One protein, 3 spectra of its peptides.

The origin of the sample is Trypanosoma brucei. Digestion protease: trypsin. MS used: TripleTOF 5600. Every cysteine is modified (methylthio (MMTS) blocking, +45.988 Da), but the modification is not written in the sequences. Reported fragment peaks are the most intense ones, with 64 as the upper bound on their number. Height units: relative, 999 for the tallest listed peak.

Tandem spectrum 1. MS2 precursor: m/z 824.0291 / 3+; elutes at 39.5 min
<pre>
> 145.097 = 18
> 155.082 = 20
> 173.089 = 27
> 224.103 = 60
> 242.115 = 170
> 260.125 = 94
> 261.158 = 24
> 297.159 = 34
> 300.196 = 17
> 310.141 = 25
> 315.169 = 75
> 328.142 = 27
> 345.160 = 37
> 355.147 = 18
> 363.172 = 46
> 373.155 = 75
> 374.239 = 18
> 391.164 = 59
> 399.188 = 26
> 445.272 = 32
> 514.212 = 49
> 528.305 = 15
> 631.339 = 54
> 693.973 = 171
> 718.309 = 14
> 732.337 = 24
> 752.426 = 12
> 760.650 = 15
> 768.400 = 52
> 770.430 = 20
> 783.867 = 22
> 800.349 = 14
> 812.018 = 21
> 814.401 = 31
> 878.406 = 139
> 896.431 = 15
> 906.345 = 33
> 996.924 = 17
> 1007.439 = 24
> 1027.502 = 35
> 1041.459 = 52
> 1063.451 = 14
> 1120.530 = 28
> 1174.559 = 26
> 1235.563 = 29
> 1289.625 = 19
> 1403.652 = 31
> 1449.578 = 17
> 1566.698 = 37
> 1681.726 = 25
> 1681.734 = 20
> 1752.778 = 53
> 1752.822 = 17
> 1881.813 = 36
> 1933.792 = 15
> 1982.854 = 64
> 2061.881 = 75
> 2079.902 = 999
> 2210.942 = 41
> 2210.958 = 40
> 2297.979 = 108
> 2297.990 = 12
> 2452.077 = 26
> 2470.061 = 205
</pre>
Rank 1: ATSMPTEADYNDFMQHGEALNK (confidence 0.99)
Annotated peaks: 145.10 (a2); 155.08 (b2-H2O); 173.09 (b2); 242.12 (b3-H2O); 260.13 (b3); 261.16 (y2); 363.17 (a4); 373.16 (b4-H2O); 374.24 (y3); 391.16 (b4); 399.19 (int(PTEA)); 445.27 (y4); 514.21 (int(PTEAD)); 631.34 (y6); 718.31 (b7); 768.40 (y7); 783.87 (y13^2); 800.35 (y21^3); 1027.50 (y9); 1174.56 (y10); 1403.65 (y12); 1566.70 (y13); 1681.73 (y14); 1752.78 (y15); 1881.81 (y16); 1982.85 (y17); 2061.88 (y18-H2O); 2079.90 (y18); 2210.94 (y19); 2297.98 (y20); 2470.06 (precursor)

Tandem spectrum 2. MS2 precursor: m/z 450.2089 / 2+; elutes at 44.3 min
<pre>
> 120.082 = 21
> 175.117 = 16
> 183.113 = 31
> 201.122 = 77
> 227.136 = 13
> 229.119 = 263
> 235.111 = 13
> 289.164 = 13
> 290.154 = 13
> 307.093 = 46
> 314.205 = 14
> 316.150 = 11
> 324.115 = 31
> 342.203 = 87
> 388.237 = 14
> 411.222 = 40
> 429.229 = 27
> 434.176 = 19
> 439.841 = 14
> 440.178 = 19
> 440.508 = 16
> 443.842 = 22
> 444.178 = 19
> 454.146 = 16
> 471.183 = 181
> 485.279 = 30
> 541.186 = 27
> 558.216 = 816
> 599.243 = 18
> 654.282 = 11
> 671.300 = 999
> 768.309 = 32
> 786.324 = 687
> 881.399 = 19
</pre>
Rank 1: LDISFCR (confidence 0.99)
Annotated peaks: 120.08 (imm. F); 175.12 (y1); 201.12 (a2); 229.12 (b2); 235.11 (int(SF)); 307.09 (y2-NH3); 314.21 (a3); 316.15 (int(DIS)); 324.12 (y2); 342.20 (b3); 411.22 (b4-H2O); 429.23 (b4); 454.15 (y3-NH3); 471.18 (y3); 541.19 (y4-NH3); 558.22 (y4); 654.28 (y5-NH3); 671.30 (y5); 768.31 (y6-H2O); 786.32 (y6)

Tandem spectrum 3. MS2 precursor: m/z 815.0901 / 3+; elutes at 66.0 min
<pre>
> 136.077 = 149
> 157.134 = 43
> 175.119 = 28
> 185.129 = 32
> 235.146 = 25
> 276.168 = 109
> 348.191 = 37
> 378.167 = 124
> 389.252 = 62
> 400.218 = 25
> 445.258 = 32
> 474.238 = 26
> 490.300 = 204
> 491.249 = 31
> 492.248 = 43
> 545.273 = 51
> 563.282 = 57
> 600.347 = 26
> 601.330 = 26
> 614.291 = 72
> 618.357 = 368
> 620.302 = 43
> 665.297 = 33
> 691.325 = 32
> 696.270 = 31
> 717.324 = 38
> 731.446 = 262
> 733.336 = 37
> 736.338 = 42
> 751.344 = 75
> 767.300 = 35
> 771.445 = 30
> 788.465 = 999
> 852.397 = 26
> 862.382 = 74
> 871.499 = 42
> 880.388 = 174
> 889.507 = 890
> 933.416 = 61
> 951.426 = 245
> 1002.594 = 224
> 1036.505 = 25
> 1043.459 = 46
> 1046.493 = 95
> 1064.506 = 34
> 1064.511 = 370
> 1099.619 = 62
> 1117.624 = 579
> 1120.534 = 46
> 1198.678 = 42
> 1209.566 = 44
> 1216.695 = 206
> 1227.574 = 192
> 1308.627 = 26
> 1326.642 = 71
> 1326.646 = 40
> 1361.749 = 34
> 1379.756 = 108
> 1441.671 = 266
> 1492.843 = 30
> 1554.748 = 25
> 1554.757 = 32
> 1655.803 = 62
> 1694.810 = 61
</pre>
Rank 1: ALYGSAGMEALYVDLTGIQTLTR (confidence 0.99)
Annotated peaks: 136.08 (imm. Y); 157.13 (a2); 175.12 (y1); 185.13 (b2); 276.17 (y2); 348.19 (b3); 378.17 (int(YVD)); 389.25 (y3); 400.22 (int(TGIQ)); 445.26 (y8^2); 474.24 (b5-H2O); 490.30 (y4); 491.25 (int(LYVD)); 492.25 (b5); 545.27 (b6-H2O); 563.28 (b6); 600.35 (y5-H2O); 601.33 (y5-NH3); 618.36 (y5); 620.30 (b7); 731.45 (y6); 733.34 (b8-H2O); 751.34 (b8); 771.45 (y7-NH3); 788.47 (y7); 852.40 (a9); 862.38 (b9-H2O); 871.50 (y8-H2O); 880.39 (b9); 889.51 (y8); 933.42 (b10-H2O); 951.43 (b10); 1002.59 (y9); 1036.51 (a11); 1046.49 (b11-H2O); 1064.51 (b11); 1099.62 (y10-H2O); 1117.62 (y10); 1198.68 (y11-H2O); 1209.57 (b12-H2O); 1216.70 (y11); 1227.57 (b12); 1308.63 (b13-H2O); 1326.64 (b13); 1361.75 (y12-H2O); 1379.76 (y12); 1441.67 (b14); 1492.84 (y13); 1554.75 (b15); 1655.80 (b16); 1694.81 (b17-H2O)

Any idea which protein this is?
Leucine-rich repeat protein (LRRP) (Tb06.28F21.280, Q581E9).

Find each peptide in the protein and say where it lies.
ALYGSAGMEALYVDLTGIQTLTR (97-119), ATSMPTEADYNDFMQHGEALNK (120-141), LDISFCR (786-792).

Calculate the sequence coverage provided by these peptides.
Coverage = 52/858 residues = 6%.